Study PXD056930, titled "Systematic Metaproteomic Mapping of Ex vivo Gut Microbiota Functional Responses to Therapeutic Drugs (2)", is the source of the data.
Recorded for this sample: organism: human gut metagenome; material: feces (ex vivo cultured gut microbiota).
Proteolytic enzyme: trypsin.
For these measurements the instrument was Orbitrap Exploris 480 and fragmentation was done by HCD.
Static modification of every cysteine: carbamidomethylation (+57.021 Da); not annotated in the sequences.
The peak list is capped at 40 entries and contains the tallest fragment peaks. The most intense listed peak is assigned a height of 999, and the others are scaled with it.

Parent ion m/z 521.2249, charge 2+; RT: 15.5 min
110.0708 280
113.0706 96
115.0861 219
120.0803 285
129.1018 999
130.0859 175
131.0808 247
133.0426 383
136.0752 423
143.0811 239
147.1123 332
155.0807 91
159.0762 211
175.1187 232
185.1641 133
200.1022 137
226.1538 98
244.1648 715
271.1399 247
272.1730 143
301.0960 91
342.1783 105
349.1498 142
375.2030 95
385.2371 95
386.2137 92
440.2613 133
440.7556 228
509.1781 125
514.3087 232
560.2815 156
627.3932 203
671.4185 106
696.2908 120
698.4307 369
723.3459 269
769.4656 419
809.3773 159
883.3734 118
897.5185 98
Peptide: ASCYNAMPK
Probability correct: 0.90
Mods: only the fixed ones
Molecular formula: C43H68N12O14S2
Theoretical neutral mass: 1040.4419 Da
Intensity explained: 51%
Precursor neutral mass: 1040.435 Da
Order not shown by the fragments: A1-S2, N5-A6
Matched peaks: 129.1018: y1-H2O, 130.0859: y1-NH3, 131.0808: a2, 133.0426: imm. C(cam), 136.0752: imm. Y, 147.1123: y1, 159.0762: b2, 226.1538: y2-H2O, 244.1648: y2, 301.0960: b3-H2O, 349.1498: internal-YNA, 375.2030: y3, 509.1781: internal-CYNA, 560.2815: y5, 723.3459: y6, 883.3734: y7